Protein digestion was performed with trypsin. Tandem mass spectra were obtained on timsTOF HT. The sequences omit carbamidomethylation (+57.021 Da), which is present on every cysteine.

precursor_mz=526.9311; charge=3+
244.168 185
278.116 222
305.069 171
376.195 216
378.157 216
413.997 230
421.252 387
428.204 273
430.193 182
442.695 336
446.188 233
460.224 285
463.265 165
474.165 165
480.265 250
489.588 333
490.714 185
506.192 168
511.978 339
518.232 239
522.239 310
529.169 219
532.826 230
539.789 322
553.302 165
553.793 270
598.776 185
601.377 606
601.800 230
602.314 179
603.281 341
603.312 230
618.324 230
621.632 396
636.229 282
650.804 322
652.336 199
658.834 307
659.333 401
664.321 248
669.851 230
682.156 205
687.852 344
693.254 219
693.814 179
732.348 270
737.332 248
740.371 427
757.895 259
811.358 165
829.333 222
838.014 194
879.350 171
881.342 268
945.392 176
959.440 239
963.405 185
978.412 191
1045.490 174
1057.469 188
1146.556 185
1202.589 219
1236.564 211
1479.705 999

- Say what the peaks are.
  y2 +PK at 244.168; y5 +IMI at 601.377; y8++ +DKD at 480.265; y10 +NE at 1202.589; y10++ at 601.800; y11++ +N at 658.834; y12 +Y at 1479.705; y12++ at 740.371; b8 at 978.412; y11++ iso1 at 659.333

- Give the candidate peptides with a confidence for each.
  VYNNEDKDIMIPK (prob. 98%)

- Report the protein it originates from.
  Right-handed parallel beta-helix repeat-containing protein (D1631_18035, A0A3M7TK77), residues 59 to 71 (not unique: other genes encoding it, 1).

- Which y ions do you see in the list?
  y2, y5, y8, y10, y11 and y12.

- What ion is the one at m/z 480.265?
  Peak at m/z 480.265, assigned y8++: the last 8 residues (DKDIMIPK), charge 2+.